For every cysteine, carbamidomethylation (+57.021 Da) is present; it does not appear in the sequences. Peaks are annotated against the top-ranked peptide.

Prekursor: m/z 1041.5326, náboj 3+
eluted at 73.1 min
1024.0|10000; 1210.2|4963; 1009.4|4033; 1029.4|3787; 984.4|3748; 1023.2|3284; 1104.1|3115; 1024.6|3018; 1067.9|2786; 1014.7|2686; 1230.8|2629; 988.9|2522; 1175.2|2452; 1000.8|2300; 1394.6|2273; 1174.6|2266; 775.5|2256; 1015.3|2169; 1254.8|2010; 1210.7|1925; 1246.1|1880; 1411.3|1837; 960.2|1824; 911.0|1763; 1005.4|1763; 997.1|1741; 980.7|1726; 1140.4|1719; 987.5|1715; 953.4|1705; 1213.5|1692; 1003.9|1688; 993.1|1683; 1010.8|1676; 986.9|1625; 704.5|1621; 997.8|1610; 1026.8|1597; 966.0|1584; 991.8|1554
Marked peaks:
  704.5 y8
  775.5 y9
  1005.4 b10
  997.1 b23^2
  1174.6 b28^2
  1210.2 b29^2
  1246.1 b30^2
  1254.8 y16-H2O
  987.5 b10-H2O
Top candidate: QSNPVPPSTPSSASSAAAAAAAAAAAAAAAAATAATK (low, 60%)
Neutral mass: 3121.576 Da

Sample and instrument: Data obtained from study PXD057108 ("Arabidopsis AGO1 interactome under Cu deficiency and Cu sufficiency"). The origin of the sample is Arabidopsis thaliana. The study searches for proteins interacting with ARGONAUTE 1 (AGO1) in Arabidopsis seedlings grown under copper deficiency or copper sufficiency. Twin-Strep-tagged AGO1 complexes from independent transgenic lines were affinity purified and identified by tandem MS, with a TST-GFP line as a control for nonspecific binding. The sample: strain: Col-0; material: seedlings; time: 12 days growth; extract: Strep-Tactin affinity purification of TST-AGO1 complexes. Digestion protease: trypsin. Spectra were recorded on Orbitrap Fusion using CID fragmentation. MS2 resolution: low (0.5 m/z tolerance).